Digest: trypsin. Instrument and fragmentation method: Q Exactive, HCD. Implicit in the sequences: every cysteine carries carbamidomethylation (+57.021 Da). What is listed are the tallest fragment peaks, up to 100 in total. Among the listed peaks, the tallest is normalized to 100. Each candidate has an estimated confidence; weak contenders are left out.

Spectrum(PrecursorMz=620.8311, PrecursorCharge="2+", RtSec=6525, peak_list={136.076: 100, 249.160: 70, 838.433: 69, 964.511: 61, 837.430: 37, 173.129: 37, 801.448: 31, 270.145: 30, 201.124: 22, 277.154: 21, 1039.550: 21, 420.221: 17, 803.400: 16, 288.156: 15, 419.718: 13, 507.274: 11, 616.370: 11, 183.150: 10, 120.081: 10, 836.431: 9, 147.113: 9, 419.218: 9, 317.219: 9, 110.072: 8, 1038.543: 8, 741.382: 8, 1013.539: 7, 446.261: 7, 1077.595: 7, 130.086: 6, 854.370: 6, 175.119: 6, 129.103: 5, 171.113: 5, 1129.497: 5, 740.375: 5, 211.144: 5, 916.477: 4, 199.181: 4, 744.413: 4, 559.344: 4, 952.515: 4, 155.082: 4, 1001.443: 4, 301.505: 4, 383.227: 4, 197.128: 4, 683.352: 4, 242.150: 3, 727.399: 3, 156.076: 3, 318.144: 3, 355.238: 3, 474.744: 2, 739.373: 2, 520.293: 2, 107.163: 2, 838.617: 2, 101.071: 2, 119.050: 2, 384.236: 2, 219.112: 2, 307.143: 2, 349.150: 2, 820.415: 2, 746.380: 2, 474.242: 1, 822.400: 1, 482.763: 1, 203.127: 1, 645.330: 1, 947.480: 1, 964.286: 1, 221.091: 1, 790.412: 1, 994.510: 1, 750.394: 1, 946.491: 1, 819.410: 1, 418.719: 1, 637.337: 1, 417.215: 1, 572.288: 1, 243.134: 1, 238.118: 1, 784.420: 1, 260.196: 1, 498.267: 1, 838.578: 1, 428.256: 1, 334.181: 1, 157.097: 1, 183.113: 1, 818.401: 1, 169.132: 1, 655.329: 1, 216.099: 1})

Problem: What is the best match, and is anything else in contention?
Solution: YLYGQGLEGLK [high, 99%]

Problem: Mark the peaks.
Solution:
  101.071 immonium Q
  129.103 y1-H2O
  130.086 y1-NH3
  136.076 immonium Y
  147.113 y1
  171.113 int(GL)
  221.091 int(YG)
  243.134 int(LE)
  249.160 a2
  260.196 y2
  277.154 b2
  317.219 y3
  349.150 int(YGQ)
  428.256 y4-H2O
  446.261 y4
  474.242 y9-NH3++
  482.763 y9++
  559.344 y5
  616.370 y6
  727.399 y7-NH3
  784.420 y8-NH3
  801.448 y8
  946.491 y9-H2O
  947.480 y9-NH3
  964.511 y9
  1077.595 y10

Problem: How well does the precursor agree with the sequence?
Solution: The calculated m/z comes out at 620.8322, for an error of -1.8 ppm.